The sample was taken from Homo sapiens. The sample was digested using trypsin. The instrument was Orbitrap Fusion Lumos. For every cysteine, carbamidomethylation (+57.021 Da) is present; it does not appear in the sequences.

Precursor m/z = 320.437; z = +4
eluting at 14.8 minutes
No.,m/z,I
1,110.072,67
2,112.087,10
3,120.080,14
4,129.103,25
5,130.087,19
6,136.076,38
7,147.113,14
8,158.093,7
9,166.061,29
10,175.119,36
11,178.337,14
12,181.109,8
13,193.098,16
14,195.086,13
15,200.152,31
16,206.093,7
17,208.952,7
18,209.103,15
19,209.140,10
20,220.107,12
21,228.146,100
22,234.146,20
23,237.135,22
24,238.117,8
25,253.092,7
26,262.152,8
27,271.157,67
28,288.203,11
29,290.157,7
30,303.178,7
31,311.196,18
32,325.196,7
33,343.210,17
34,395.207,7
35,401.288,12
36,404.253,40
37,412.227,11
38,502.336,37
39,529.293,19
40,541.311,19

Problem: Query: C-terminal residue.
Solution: Arginine, i.e. R.

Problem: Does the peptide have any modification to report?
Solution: No, none.

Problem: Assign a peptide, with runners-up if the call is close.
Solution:
1) RAPISDHTLLR - firm

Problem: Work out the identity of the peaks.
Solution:
- 110.07: H immonium
- 112.09: R-NH3 immonium
- 158.09: y(1)-NH3+
- 175.12: y(1)+
- 200.15: a(2)+
- 228.15: b(2)+
- 253.09: int DH
- 288.20: y(2)+
- 311.20: y(5)-H2O++
- 325.20: b(3)+
- 401.29: y(3)+
- 412.23: y(7)-H2O++
- 502.34: y(4)+

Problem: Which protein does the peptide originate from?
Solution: Transmembrane protein 89 (TMEM89, A2RUT3), residues 113 to 123.

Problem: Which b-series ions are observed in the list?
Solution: b2 and b3.

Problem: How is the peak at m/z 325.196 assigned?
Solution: The peak at m/z 325.196 is assigned to b(3)+, which represents the first 3 residues (RAP), charge 1+.

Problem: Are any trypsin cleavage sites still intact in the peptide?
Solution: After R1; 1 in total.